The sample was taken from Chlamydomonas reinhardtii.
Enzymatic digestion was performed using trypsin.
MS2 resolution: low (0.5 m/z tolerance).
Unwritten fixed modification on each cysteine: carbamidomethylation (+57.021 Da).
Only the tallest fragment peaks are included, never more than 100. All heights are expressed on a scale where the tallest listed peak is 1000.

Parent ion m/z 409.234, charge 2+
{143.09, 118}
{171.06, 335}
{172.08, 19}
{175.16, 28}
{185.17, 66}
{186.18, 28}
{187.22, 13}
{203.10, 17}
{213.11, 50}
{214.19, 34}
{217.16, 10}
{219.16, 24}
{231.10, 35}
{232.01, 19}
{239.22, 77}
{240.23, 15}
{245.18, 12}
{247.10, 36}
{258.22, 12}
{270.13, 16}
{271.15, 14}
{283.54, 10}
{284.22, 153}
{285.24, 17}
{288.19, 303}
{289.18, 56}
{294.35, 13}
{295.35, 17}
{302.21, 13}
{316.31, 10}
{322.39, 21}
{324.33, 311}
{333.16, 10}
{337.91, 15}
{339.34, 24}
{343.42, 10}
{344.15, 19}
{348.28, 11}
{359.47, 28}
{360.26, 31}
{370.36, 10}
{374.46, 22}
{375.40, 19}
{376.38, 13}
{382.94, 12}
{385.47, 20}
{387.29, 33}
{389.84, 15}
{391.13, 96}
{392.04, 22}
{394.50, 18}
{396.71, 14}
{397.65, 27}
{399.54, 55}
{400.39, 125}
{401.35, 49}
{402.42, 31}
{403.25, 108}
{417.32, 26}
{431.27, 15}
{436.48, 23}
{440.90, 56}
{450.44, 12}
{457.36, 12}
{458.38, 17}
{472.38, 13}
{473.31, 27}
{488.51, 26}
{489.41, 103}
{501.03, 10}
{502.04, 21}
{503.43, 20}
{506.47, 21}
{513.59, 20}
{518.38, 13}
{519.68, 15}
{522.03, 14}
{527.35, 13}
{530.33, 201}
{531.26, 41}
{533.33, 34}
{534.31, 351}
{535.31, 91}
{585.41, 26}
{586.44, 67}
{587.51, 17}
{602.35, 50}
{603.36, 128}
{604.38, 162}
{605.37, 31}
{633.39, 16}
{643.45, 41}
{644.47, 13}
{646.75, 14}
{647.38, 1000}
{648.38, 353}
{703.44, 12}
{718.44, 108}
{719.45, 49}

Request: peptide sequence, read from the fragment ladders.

The precursor has m/z 409.234 and charge 2+, which gives a neutral mass of 816.453 Da.

y series from the C-terminal end, starting value H2O + H+ (19.018):
y1 175.16: +156.14 = R
y2 288.19: +113.03 = L/I
y3 403.25: +115.06 = D
y4 534.31: +131.06 = M
y5 647.38: +113.07 = L/I
y6 718.44: +71.06 = A
Last y -> MH+ (whole peptide): 99.02 = V

The b-ion series, read from the N-terminus, with a start of 1.007 (one proton):
b2 171.06: +170.05 = a gap consistent with A + V, or G + L/I
b3 284.22: +113.16 = L/I
b5 530.33: +246.11 = a gap consistent with D + M, or F + V, or M(+15.99) + V
b6 643.45: +113.12 = L/I
Spacing between the final b ion and MH+ minus water: 156.00 = R

The matched peptide is VALMDIR, calculated mass 816.453 Da. Telling L from I takes more than these masses.

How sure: 99%
Explained peaks:
a_2 143.09
b_2 171.06
y_1 175.16
b_3 284.22
y_2 288.19
y_5 2+ 324.33
a_4 387.29
prec-H2O 2+ 400.39
y_3 403.25
b_5 530.33
b_5 iso1 531.26
y_4 534.31
y_4 iso1 535.31
b_6 643.45
b_6 iso1 644.47
y_5 647.38
y_5 iso1 648.38
y_6 718.44
y_6 iso1 719.45